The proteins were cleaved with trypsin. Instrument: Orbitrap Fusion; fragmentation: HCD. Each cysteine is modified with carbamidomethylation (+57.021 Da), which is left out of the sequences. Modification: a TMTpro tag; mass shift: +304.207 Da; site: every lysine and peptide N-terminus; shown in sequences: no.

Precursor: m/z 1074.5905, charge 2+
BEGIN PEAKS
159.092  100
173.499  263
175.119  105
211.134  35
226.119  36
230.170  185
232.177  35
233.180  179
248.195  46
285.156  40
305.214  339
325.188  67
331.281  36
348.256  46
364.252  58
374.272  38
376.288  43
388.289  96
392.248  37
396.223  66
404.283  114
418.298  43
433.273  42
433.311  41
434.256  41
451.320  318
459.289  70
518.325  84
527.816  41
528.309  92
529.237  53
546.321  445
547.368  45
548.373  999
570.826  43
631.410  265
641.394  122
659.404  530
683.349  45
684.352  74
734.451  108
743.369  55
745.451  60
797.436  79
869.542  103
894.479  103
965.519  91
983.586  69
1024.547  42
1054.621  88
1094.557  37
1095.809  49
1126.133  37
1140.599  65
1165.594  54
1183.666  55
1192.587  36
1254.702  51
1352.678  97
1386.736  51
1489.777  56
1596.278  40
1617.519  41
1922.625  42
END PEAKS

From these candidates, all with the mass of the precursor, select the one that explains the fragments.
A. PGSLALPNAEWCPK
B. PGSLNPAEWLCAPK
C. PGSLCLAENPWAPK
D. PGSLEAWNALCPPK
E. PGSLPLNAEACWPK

Candidate E: PGSLPLNAEACWPK. Match counts for b and y ions: 10 for A, 6 for B, 6 for C, 6 for D and 16 for E.

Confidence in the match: 99%
Assigned peaks:
- y2+, 548.37
- b4+, 659.40
- b3+, 546.32
- tag ion, 305.21
- y1+, 451.32
- a4+, 631.41
- b4-H2O+, 641.39
- y3+, 734.45
- b6+, 869.54
- y4+, 894.48
- imm(W), 159.09
- b3-H2O+, 528.31
- y5+, 965.52
- b8+, 1054.62
- a3+, 518.33
- b2+, 459.29
- b7+, 983.59
- int(PLN), 325.19
- int(PLNA), 396.22
- y10+, 1489.78
- b9+, 1183.67
- y7+, 1165.59
- b10+, 1254.70
- y1-H2O+, 433.31
- a1+, 374.27
- y6+, 1094.56